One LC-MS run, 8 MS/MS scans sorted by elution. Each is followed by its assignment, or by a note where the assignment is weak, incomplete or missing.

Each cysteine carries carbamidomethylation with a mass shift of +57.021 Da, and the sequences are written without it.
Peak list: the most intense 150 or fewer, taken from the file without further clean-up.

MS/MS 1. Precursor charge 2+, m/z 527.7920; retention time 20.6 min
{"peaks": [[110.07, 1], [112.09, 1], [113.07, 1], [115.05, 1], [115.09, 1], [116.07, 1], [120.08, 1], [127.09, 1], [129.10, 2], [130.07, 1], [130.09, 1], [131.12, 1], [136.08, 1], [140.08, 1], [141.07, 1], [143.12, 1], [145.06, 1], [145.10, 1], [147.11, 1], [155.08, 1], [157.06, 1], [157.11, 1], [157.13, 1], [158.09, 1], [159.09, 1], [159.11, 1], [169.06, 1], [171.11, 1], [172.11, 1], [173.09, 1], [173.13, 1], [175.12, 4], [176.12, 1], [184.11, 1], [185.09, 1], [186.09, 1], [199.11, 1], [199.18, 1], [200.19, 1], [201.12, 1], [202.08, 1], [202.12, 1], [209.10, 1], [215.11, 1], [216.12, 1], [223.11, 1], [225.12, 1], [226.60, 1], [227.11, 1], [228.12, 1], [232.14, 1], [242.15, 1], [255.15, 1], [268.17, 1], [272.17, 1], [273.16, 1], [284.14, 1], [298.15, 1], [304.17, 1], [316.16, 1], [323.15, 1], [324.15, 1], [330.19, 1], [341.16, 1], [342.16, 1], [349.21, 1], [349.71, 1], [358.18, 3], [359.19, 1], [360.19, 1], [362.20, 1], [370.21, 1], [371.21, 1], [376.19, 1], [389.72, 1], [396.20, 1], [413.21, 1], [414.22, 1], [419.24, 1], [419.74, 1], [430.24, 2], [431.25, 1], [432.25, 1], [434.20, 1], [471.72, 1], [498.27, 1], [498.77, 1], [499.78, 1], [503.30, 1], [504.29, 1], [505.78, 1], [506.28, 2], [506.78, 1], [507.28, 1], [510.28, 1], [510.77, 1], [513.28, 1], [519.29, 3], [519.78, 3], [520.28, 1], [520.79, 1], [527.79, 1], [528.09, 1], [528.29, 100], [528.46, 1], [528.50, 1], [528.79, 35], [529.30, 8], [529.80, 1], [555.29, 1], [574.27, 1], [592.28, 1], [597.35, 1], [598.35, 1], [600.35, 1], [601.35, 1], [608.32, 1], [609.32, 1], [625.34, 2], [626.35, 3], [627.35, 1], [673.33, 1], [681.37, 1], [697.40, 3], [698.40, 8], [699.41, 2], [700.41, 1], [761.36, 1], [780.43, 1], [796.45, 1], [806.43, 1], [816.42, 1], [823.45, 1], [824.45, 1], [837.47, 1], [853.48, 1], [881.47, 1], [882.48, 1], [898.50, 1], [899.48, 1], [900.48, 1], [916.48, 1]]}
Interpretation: GGSRPGLPTGR (secure, 99%)
PTMs: none
Error: +1.4 ppm
Neutral mass: 1053.569 Da
Specificity: one end was not made by the enzyme
Peaks accounted for: {"112.09": "Imm-R-NH3", "115.05": "b2", "157.11": "y1-H2O", "158.09": "y1-NH3", "175.12": "y1", "176.12": "y1 isotope", "202.08": "b3", "215.11": "y2-NH3", "216.12": "y2-NH3 isotope", "232.14": "y2", "268.17": "int(PGL)", "316.16": "y3-NH3", "330.19": "a4", "341.16": "b4-NH3", "342.16": "b4-NH3 isotope", "349.21": "y7^2+", "358.18": "b4", "359.19": "b4 isotope", "360.19": "b4 2nd isotope", "413.21": "y4-NH3", "414.22": "y4-NH3 isotope", "430.24": "y4", "527.79": "precursor^2+", "597.35": "a7", "600.35": "y6", "608.32": "b7-NH3", "625.34": "b7", "697.40": "y7", "823.45": "b9"}

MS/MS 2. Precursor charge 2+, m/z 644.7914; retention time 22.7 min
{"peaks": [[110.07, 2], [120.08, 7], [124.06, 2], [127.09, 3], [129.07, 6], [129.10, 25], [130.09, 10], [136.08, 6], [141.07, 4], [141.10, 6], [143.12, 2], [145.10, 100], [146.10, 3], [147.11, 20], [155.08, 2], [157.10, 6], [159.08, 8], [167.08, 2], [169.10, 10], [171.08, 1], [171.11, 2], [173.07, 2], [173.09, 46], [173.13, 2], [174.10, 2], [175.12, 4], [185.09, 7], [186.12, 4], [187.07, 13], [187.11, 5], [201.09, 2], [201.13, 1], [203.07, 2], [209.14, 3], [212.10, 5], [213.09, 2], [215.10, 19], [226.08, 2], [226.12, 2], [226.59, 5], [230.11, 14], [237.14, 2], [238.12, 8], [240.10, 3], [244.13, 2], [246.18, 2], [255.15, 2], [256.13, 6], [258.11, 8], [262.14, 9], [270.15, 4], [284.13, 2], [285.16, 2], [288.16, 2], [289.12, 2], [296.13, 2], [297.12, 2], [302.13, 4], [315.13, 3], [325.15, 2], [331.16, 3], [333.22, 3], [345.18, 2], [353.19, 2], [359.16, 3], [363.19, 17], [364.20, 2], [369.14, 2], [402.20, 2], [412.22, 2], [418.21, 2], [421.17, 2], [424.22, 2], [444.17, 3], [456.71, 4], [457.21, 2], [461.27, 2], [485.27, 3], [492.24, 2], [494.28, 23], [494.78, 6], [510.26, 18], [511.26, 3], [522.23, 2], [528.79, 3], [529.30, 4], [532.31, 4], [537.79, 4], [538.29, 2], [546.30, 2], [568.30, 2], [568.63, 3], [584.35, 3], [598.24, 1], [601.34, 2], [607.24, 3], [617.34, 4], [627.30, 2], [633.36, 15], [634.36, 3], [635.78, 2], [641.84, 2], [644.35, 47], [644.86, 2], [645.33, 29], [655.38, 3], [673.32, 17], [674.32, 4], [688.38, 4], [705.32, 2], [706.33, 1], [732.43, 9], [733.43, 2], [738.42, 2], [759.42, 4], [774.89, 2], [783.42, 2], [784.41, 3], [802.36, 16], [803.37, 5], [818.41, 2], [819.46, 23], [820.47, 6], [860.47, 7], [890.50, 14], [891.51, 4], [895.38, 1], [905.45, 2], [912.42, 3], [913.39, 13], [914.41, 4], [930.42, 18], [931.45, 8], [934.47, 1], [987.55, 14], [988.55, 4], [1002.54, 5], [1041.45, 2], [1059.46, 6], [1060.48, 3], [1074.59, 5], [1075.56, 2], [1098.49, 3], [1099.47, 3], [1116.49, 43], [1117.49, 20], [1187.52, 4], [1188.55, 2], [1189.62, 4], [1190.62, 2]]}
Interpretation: TAGEQEYFTDK (secure, 99%)
PTMs: none
Error: +4.9 ppm
Neutral mass: 1287.568 Da
Specificity: one end was not made by the enzyme
Peaks accounted for: {"120.08": "Imm-F", "129.07": "int(AG)", "129.10": "y1-H2O", "130.09": "y1-NH3", "136.08": "Imm-Y", "145.10": "a2", "146.10": "a2 isotope", "147.11": "y1", "155.08": "b2-H2O", "159.08": "int(GE-CO)", "173.09": "b2", "174.10": "b2 isotope", "187.07": "int(GE)", "212.10": "b3-H2O", "230.11": "b3", "240.10": "int(EQ-H2O)", "244.13": "y2-H2O", "258.11": "int(EQ)", "262.14": "y2", "297.12": "int(GEQ-H2O)", "315.13": "int(GEQ)", "331.16": "a4", "345.18": "y3-H2O", "359.16": "b4", "363.19": "y3", "421.17": "int(QEY)", "444.17": "int(GEQE)", "456.71": "y7-H2O^2+", "457.21": "y7-H2O^2+ isotope", "492.24": "y4-H2O", "510.26": "y4", "511.26": "y4 isotope", "635.78": "precursor-H2O^2+", "673.32": "y5", "674.32": "y5 isotope", "802.36": "y6", "803.37": "y6 isotope", "912.42": "y7-H2O", "913.39": "y7-NH3", "930.42": "y7", "1041.45": "y8-H2O", "1059.46": "y8", "1060.48": "y8 isotope", "1098.49": "y9-H2O", "1099.47": "y9-NH3", "1116.49": "y9", "1117.49": "y9 isotope", "1187.52": "y10"}

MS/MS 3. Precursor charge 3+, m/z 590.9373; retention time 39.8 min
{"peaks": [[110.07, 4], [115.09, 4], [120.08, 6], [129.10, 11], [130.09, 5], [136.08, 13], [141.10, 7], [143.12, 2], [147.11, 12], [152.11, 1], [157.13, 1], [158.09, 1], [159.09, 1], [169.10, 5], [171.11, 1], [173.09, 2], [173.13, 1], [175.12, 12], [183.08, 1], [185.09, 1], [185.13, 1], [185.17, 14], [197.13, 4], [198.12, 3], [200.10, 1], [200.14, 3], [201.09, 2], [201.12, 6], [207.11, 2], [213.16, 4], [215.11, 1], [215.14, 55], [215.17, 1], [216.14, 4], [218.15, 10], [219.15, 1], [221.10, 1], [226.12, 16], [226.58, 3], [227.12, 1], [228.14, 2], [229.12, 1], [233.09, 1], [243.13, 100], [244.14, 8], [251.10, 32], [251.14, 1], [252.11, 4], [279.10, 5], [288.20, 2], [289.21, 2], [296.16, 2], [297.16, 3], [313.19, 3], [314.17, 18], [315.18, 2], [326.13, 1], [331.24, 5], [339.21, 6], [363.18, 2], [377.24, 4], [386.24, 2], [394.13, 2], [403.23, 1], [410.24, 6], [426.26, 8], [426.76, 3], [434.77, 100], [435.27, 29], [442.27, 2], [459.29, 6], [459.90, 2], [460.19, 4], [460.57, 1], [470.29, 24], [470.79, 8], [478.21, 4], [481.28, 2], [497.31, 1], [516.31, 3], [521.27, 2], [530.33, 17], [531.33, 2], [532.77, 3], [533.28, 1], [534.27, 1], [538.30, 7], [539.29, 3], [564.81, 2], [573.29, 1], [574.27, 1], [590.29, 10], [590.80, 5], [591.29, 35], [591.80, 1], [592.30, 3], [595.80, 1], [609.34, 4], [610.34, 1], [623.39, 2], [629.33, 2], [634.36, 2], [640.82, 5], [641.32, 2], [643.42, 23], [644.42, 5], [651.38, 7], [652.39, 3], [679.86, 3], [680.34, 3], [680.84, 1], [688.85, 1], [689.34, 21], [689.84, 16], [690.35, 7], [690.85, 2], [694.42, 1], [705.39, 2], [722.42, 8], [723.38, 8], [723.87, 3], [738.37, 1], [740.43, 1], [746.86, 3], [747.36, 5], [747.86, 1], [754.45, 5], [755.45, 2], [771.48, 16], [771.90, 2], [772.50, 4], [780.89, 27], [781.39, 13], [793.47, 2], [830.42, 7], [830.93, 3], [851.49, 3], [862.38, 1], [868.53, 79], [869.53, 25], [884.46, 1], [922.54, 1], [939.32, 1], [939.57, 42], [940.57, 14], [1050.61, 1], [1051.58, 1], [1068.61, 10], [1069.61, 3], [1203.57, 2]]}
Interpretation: DYDPTN[Deamidated]RYNDLLDR (uncertain, 60%); DYDPTNRYN[Deamidated]DLLDR (outside chance, 15%)
Positional isomers that this scan does not fully resolve.
Neutral mass: 1769.790 Da
Peaks accounted for, taking the likeliest candidate: {"136.08": "Imm-Y", "158.09": "y1-NH3", "175.12": "y1", "251.10": "a2", "252.11": "a2 isotope", "279.10": "b2", "394.13": "b3", "403.23": "y3", "459.90": "y11^3+", "516.31": "y4", "532.77": "y8^2+", "533.28": "y8^2+ isotope", "640.82": "y10^2+", "641.32": "y10^2+ isotope", "680.34": "y11-H2O^2+", "689.34": "y11^2+", "689.84": "y11^2+ isotope", "690.35": "y11^2+ 2nd isotope", "690.85": "y11^2+ 3rd isotope", "746.86": "y12^2+"}

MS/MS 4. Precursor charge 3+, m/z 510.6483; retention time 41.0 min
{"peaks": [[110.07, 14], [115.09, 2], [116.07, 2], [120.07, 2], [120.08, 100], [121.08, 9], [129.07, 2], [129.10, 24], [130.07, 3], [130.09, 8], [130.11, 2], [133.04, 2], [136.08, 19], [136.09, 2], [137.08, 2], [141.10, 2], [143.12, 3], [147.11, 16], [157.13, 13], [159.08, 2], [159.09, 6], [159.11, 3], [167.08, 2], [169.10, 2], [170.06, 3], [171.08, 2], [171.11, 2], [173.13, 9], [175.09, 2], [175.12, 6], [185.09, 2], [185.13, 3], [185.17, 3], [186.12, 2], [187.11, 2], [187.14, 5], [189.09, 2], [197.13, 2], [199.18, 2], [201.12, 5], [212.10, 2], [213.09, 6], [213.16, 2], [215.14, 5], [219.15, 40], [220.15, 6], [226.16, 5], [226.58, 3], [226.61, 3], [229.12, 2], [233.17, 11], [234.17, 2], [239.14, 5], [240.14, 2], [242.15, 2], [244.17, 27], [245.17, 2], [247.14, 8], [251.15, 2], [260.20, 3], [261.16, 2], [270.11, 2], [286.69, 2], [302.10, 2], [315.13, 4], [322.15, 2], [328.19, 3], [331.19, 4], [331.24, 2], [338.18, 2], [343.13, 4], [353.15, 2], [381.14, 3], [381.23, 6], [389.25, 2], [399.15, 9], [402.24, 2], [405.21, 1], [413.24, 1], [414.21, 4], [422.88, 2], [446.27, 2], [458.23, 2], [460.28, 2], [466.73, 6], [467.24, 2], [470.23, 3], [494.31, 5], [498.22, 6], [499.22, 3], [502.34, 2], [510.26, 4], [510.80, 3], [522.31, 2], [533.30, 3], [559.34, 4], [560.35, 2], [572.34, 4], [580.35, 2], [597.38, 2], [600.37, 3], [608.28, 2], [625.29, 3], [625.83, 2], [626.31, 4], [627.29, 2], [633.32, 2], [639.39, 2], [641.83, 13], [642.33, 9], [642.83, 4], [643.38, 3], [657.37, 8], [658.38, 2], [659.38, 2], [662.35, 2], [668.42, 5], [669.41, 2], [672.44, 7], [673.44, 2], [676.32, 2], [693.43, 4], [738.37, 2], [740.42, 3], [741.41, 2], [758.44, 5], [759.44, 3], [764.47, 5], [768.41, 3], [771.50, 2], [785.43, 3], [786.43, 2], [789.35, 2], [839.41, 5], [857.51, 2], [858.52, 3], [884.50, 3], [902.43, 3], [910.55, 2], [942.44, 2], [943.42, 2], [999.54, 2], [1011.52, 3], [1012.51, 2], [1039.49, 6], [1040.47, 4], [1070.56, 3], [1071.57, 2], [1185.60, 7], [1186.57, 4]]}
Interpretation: KRPAFASVIVEALK selected as M+1 (secure, 98%)
PTMs: none
Neutral mass: 1528.923 Da (M+1 peak)
Peaks accounted for: {"120.08": "Imm-F", "121.08": "Imm-F isotope", "129.10": "y1-H2O", "130.09": "y1-NH3", "130.11": "y1-H2O isotope", "147.11": "y1", "260.20": "y2", "331.24": "y3", "413.24": "int(IVEA)", "460.28": "y4", "559.34": "y5", "560.35": "y5 isotope", "600.37": "b5", "672.44": "y6", "740.42": "b7-H2O", "741.41": "b7-NH3", "758.44": "b7", "771.50": "y7", "857.51": "b8", "858.52": "y8"}

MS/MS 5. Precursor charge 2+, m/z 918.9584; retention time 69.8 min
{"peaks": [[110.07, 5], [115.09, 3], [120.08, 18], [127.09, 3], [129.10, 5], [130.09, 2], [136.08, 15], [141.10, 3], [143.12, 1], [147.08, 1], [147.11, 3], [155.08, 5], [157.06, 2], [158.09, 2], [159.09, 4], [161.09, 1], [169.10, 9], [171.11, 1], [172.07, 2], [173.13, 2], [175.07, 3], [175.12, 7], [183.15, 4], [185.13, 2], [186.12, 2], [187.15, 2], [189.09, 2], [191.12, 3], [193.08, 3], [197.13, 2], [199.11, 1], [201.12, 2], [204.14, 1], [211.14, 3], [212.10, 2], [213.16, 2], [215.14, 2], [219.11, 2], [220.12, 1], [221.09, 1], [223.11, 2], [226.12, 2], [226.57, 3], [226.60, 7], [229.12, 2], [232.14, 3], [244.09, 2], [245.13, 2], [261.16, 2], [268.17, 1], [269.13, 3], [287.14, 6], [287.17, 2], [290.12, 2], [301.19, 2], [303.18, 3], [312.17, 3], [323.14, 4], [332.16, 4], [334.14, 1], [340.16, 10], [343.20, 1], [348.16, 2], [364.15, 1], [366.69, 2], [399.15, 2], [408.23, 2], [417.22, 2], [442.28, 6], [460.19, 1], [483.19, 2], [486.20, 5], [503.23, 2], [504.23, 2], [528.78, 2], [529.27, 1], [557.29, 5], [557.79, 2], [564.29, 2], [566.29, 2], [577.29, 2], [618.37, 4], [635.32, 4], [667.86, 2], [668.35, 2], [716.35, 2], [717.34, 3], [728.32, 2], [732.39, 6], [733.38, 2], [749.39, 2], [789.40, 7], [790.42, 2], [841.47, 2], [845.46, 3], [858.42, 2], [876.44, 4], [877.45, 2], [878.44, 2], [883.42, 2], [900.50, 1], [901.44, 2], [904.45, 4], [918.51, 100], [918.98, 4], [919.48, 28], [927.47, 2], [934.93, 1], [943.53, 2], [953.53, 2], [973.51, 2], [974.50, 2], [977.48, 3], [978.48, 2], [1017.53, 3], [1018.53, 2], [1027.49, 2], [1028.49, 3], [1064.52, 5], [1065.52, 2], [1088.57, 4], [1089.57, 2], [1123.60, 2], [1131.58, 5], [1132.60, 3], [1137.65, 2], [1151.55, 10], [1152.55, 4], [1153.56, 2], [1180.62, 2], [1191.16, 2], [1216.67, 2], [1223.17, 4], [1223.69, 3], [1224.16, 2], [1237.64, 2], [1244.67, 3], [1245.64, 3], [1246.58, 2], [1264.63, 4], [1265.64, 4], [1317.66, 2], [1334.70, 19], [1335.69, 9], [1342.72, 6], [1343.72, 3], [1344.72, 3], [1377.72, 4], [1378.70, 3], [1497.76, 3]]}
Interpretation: GNPAYPGGPFFNPLGFGK (secure, 98%)
PTMs: none
Error: +1.5 ppm
Neutral mass: 1835.902 Da
Specificity: one end was not made by the enzyme
Peaks accounted for: {"120.08": "Imm-F", "129.10": "y1-H2O", "130.09": "y1-NH3", "136.08": "Imm-Y", "147.11": "y1", "172.07": "b2", "186.12": "y2-H2O", "204.14": "y2", "212.10": "int(PGG)", "268.17": "int(PLG)", "269.13": "b3", "312.17": "a4", "323.14": "b4-NH3", "332.16": "int(PAY)", "340.16": "b4", "408.23": "y4", "486.20": "b5-NH3", "503.23": "b5", "504.23": "b5 isotope", "618.37": "y6", "667.86": "y13^2+", "732.39": "y7", "749.39": "y14^2+", "1123.60": "y10", "1180.62": "y11", "1237.64": "y12", "1317.66": "y13-NH3", "1334.70": "y13", "1497.76": "y14"}

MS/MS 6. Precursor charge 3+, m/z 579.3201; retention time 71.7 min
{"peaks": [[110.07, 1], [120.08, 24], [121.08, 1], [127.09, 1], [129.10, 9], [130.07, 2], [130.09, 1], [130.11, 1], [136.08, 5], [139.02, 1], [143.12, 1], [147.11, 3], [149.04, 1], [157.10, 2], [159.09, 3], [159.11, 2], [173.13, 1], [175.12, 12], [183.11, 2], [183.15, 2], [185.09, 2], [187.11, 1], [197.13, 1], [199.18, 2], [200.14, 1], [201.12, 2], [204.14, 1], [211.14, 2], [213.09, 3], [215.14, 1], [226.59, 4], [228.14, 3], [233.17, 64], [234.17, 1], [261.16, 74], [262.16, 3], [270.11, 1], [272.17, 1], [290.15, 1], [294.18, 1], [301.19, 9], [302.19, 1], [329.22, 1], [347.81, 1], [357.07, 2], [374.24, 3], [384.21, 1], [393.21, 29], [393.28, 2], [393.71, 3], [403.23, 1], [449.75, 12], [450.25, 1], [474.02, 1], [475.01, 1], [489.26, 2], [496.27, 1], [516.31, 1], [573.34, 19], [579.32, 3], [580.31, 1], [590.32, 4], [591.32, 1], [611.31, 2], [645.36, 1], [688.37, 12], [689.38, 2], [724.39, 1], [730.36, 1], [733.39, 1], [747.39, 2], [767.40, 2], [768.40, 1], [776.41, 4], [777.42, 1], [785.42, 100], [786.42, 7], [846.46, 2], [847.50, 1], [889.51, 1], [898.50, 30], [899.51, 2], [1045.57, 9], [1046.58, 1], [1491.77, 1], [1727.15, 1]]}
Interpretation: LNLGWYVISVTSTPGK selected as M+1 (probable, 90%)
PTMs: none
Neutral mass: 1734.938 Da (M+1 peak)
Peaks accounted for: {"129.10": "y1-H2O", "130.09": "y1-NH3", "130.11": "y1-H2O isotope", "136.08": "Imm-Y", "147.11": "y1", "159.09": "Imm-W", "187.11": "y2-NH3", "200.14": "a2", "204.14": "y2", "228.14": "b2", "301.19": "y3", "302.19": "y3 isotope", "489.26": "y5", "590.32": "y6", "591.32": "y6 isotope", "689.38": "y7", "730.36": "b6-NH3", "747.39": "b6", "776.41": "y8", "846.46": "b7", "889.51": "y9"}

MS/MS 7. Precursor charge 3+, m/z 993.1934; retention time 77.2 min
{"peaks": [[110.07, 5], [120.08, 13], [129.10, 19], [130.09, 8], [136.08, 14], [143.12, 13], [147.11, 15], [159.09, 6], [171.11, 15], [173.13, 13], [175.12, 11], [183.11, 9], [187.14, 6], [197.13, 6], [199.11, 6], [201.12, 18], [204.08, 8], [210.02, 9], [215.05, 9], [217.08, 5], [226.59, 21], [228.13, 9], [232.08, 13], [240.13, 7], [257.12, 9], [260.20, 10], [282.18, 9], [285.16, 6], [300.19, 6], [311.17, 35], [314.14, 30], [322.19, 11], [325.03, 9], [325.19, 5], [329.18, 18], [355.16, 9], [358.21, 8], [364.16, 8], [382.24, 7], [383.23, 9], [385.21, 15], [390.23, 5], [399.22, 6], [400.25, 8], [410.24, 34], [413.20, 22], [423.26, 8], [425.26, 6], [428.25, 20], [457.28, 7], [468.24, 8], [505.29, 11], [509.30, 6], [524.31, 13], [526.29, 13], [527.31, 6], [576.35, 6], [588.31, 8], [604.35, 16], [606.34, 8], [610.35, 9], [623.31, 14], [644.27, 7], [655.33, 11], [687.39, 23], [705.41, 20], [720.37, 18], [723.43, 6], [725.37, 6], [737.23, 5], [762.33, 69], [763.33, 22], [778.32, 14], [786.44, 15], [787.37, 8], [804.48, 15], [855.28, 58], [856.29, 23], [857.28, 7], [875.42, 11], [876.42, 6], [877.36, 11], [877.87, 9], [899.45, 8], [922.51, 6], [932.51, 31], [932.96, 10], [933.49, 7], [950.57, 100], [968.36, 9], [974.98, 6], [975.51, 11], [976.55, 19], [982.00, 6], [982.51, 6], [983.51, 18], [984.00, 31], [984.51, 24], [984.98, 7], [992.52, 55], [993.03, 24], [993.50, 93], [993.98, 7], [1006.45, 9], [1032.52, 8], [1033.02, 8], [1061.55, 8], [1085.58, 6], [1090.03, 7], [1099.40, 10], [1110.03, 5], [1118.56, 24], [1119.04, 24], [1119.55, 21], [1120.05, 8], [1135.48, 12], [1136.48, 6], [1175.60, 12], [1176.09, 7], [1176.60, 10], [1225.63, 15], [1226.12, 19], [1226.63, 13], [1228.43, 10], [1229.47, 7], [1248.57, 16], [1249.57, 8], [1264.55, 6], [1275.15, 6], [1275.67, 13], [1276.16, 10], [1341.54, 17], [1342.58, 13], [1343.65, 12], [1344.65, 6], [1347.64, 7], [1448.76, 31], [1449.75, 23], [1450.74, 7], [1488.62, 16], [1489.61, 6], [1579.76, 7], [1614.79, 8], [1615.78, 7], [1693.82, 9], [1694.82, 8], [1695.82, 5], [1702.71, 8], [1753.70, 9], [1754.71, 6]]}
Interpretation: AGVTVVTIGDTVGINMPHEYGELVTYLK selected as M+1 (probable, 90%); AGVTVVTIGDTVGIN[Deamidated]MPHEYGELVTYLK (outside chance, 5%)
A deamidated peptide is hard to tell from a heavier isotope of the unmodified one.
PTMs: none
Neutral mass: 2976.558 Da (M+1 peak)
Peaks accounted for, taking the likeliest candidate: {"110.07": "Imm-H", "129.10": "y1-H2O", "130.09": "y1-NH3", "136.08": "Imm-Y", "147.11": "y1", "228.13": "b3", "260.20": "y2", "282.18": "int(VTV-H2O)", "285.16": "int(GIN)", "300.19": "int(VTV)", "311.17": "b4-H2O", "329.18": "b4", "364.16": "int(PHE)", "399.22": "int(GELV)", "410.24": "b5-H2O", "423.26": "y3", "428.25": "b5", "524.31": "y4", "606.34": "y5-NH3", "610.35": "b7-H2O", "723.43": "b8-H2O", "922.51": "y8", "982.00": "y17^2+", "1032.52": "y18^2+", "1033.02": "y18^2+ isotope", "1085.58": "y9", "1090.03": "y19^2+", "1110.03": "y20-NH3^2+", "1118.56": "y20^2+", "1225.63": "y22^2+", "1226.12": "y22^2+ isotope", "1226.63": "y22^2+ 2nd isotope", "1275.15": "y23^2+", "1448.76": "y12", "1579.76": "y13", "1693.82": "y14", "1694.82": "y14 isotope", "1695.82": "y14 2nd isotope"}

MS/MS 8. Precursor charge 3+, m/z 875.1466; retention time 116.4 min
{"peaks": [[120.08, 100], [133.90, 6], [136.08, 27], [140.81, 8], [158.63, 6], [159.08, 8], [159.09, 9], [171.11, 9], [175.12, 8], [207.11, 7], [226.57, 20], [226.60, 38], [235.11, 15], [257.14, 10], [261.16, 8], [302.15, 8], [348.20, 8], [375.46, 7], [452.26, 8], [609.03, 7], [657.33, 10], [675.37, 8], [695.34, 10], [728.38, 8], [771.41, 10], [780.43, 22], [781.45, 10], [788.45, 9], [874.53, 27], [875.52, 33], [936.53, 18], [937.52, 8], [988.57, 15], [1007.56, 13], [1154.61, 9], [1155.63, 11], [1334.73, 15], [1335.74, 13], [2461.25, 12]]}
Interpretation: AYLAEFISTLLFVFAGVGSAIAYAK selected as M+1 (probable, 90%)
PTMs: none
Neutral mass: 2622.418 Da (M+1 peak)
Peaks accounted for: {"120.08": "Imm-F", "136.08": "Imm-Y", "159.08": "int(SA)", "207.11": "a2", "235.11": "b2", "261.16": "int(FI)", "348.20": "b3", "452.26": "y4", "695.34": "b6", "780.43": "y8", "936.53": "y10", "1007.56": "y11", "1154.61": "y12"}

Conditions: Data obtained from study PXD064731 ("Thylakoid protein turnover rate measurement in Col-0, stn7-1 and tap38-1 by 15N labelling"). The sample derives from Arabidopsis thaliana. The sample: strain: Col-0; genotype: wild type; treatment: 15N metabolic labelling. Proteolytic enzyme: trypsin. Mass spectrometer: Orbitrap Exploris 240. Fragmentation method: HCD.